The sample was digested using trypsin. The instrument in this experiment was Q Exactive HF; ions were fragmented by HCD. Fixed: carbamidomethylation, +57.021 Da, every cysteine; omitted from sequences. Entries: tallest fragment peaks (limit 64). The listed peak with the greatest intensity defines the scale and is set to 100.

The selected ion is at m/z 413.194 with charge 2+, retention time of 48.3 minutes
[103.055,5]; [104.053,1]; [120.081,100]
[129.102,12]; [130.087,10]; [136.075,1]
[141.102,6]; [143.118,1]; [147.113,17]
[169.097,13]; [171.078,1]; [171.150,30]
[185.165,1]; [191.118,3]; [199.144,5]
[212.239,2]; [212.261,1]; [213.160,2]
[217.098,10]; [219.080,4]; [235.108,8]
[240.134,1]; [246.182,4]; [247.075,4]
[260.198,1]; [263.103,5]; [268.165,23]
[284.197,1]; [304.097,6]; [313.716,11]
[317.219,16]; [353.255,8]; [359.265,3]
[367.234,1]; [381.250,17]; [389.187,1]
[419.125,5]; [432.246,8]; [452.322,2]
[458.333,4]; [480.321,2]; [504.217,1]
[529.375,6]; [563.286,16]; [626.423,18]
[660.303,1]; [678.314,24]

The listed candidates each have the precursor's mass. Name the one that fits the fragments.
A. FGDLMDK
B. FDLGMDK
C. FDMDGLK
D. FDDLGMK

Choose C, FDMDGLK. A count of matched b and y ions gives 2 for A, 4 for B, 7 for C and 4 for D.

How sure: 99%
Assigned peaks:
* 104.053 = immonium M
* 120.081 = immonium F
* 129.102 = y1-H2O
* 130.087 = y1-NH3
* 147.113 = y1
* 219.080 = internal-DM-CO
* 235.108 = a2
* 247.075 = internal-DM
* 260.198 = y2
* 263.103 = b2
* 304.097 = internal-MDG
* 317.219 = y3
* 419.125 = internal-DMDG
* 432.246 = y4
* 563.286 = y5
* 660.303 = y6-H2O
* 678.314 = y6